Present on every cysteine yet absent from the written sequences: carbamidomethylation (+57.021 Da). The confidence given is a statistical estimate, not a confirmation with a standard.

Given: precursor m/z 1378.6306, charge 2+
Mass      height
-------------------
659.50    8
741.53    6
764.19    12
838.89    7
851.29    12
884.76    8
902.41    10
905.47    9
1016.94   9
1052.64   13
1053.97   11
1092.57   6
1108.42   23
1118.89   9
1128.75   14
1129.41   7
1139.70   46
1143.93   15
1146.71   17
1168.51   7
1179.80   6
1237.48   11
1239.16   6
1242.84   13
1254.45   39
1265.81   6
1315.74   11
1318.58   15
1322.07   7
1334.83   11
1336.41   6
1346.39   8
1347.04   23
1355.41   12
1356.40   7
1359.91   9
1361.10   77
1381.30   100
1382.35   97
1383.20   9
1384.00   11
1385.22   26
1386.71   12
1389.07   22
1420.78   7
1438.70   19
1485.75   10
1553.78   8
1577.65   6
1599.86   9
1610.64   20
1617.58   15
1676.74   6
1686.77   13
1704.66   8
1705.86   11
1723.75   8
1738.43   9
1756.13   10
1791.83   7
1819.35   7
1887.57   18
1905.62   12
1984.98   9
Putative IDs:
1. LLEDGEDFNLGDALDSSNSMQTIQK(+15.99), 99%
Precursor error: -1.0 ppm
Protein: Keratin, type I cytoskeletal 18 (KRT18, P05783)
Residues: 383-407
Order not fixed by the main ion series: E3-D4, G5-D7, F8-N9, A13-L14, M20-K25
Peak labels: 764.19 y6+; 851.29 y7+; 1052.64 y9+; 1129.41 b10-NH3+; 1139.70 y10+; 1143.93 y21++; 1237.48 y11-NH3+; 1254.45 y11+; 1265.81 y23++; 1318.58 b12+; 1322.07 y24++; 1420.78 y13-H2O+; 1438.70 y13+; 1553.78 y14+; 1610.64 y15+; 1617.58 b15+; 1676.74 a16+; 1686.77 b16-H2O+; 1704.66 b16+; 1723.75 y16+; 1791.83 b17+; 1905.62 b18+; 1984.98 y18+

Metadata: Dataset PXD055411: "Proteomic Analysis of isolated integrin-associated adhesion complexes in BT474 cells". Derived from Homo sapiens. Sample conditions: strain: BT474; material: isolated integrin-associated adhesion complexes. Instrument used: LTQ FT. Fragments were measured at unit resolution, so match them within 0.5 m/z.